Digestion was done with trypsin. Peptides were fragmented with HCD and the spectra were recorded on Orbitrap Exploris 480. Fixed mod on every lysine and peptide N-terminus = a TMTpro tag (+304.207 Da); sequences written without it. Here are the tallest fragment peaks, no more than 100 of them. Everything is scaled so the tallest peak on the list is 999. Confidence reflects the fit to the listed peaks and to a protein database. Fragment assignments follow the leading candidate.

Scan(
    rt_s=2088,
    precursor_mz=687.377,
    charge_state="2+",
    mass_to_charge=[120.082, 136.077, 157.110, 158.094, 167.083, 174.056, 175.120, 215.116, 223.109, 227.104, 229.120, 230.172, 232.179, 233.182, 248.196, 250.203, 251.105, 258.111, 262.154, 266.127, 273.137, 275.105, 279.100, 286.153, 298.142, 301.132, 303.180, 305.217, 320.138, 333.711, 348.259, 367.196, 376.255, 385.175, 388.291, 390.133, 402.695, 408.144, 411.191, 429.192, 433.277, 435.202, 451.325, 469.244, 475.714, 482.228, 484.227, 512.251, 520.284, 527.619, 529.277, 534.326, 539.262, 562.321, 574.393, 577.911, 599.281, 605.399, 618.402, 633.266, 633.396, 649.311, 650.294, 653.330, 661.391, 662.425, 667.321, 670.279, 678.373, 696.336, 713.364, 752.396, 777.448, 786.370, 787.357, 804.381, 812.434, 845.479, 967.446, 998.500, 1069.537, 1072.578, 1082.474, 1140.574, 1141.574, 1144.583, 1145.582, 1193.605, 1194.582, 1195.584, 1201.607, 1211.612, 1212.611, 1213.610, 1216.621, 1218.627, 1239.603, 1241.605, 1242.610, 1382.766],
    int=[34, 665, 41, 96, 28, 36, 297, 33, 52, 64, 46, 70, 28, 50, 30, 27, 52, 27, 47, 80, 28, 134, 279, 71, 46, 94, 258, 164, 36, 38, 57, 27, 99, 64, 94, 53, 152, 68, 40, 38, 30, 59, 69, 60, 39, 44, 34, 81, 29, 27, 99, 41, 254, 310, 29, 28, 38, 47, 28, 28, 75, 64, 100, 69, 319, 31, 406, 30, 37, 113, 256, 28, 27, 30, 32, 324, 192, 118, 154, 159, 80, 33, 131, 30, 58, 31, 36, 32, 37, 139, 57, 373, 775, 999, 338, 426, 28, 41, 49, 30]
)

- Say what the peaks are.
  y1 +R: 175.120
y3 +AG: 303.180
y5 +PE: 529.277
y7 +PS: 713.364
y8 +V: 812.434
y10 +GE: 998.500
b1 +A: 376.255
b2 +G: 433.277
b3 +E: 562.321
b4 +V: 661.391
b6 +PS: 845.479
y1-H2O: 157.110
y1-NH3: 158.094
y2-NH3: 215.116
y3-NH3: 286.153
y5-NH3: 512.251
y6-NH3: 599.281
y7-NH3: 696.336
a1: 348.259
a3: 534.326
a4: 633.396
precursor-H2O++: 678.373
internal EAG: 258.111
internal PEA: 298.142
internal SPEA: 385.175
internal PSPE: 411.191
internal PSPEA: 482.228
cleaved tag: 305.217

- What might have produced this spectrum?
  {"AGEVPSPEAGR": "very strong"}

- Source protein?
  Mitochondrial fission process protein 1 (Mtfp1, Q9CRB8), residues 63 to 73.

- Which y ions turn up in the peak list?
  y1, y3, y5, y7, y8 and y10.

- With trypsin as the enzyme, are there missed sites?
  Count: 0.